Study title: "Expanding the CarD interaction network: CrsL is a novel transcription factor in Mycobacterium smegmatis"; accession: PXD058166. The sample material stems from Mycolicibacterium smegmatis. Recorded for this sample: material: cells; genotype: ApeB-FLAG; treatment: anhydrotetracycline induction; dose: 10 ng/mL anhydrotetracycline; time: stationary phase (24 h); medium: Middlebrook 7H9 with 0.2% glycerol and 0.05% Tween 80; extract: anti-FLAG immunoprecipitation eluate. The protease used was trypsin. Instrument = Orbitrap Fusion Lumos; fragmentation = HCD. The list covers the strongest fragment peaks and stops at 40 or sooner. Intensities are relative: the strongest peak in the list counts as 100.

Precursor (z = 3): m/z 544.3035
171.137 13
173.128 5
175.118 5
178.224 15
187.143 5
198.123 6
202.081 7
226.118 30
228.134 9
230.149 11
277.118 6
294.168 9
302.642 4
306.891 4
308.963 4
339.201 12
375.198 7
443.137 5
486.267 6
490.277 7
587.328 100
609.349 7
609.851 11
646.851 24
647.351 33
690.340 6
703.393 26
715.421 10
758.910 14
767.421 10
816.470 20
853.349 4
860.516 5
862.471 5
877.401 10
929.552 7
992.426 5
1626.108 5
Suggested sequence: PQLFESITKPAFPR (confidence 99%)
Mods: none; Intensity explained: 71%; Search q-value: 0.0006; Measured neutral mass: 1629.889 Da
Assignments:
175.118,y1
198.123,a2
226.118,b2
230.149,int(TK)
277.118,int(FE)
294.168,y5(2+)
339.201,b3
486.267,b4
490.277,y4
587.328,y5
646.851,y11(2+)
647.351,y11(2+) isotope
703.393,y12(2+)
715.421,y6
758.910,y13-NH3(2+)
767.421,y13(2+)
816.470,y7
929.552,y8